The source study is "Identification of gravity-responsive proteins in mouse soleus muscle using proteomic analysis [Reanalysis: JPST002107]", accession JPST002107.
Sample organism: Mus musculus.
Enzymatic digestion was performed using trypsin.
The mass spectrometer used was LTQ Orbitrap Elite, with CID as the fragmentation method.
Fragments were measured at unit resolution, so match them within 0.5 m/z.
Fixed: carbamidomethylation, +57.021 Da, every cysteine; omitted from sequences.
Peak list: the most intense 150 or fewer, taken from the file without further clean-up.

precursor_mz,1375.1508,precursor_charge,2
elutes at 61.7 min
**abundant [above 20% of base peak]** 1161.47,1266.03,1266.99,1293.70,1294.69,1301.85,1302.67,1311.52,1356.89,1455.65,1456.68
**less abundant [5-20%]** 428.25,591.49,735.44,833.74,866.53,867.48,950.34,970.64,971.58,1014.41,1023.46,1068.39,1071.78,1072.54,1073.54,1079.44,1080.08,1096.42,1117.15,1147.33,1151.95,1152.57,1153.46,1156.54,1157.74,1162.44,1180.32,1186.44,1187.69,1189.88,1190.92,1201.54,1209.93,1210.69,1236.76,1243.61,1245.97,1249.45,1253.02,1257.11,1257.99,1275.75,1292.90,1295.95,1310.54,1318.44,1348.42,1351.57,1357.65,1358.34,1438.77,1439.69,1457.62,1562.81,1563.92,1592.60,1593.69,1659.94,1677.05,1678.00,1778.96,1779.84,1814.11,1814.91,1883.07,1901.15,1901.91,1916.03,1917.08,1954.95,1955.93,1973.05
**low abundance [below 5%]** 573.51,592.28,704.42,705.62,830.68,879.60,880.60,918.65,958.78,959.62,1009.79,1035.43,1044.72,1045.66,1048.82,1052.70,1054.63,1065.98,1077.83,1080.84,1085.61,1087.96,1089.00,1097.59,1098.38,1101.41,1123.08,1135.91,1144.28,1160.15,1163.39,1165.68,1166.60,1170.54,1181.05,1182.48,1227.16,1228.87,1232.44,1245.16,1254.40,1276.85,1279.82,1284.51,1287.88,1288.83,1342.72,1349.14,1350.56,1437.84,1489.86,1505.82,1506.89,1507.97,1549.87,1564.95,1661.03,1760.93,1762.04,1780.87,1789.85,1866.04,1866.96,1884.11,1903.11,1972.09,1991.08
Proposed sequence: AK[+43.0058]EWGYASHNGPDHWHELYPIAK
Posterior probability: 0.55
Runners-up: [+43.0058]-AKEWGYASHNGPDHWHELYPIAK [0.20]; something unlisted [0.25]
Too few site-determining ions to place the modification firmly.
Precursor neutral mass: 2748.287 Da
Matched peaks, taking the likeliest candidate: [(1161.47, "b19²⁺"), (1293.70, "y10"), (1266.99, "b21²⁺"), (1294.69, "y10 iso1"), (1562.81, "y13"), (1189.88, "y20²⁺"), (1677.05, "y14"), (428.25, "y4"), (1678.00, "y14 iso1"), (970.64, "y8"), (1073.54, "b9"), (1563.92, "y13 iso1"), (1779.84, "b15"), (1080.08, "b18²⁺"), (1275.75, "y10-H2O"), (1814.91, "y15 iso1"), (1814.11, "y15"), (591.49, "y5"), (971.58, "y8 iso1"), (1955.93, "y17-NH3 iso1"), (1187.69, "b10"), (1954.95, "y17-NH3"), (704.42, "y6"), (1780.87, "b15 iso1"), (1276.85, "y10-H2O iso1"), (1170.54, "b10-NH3"), (1505.82, "y12"), (1506.89, "y12 iso1")]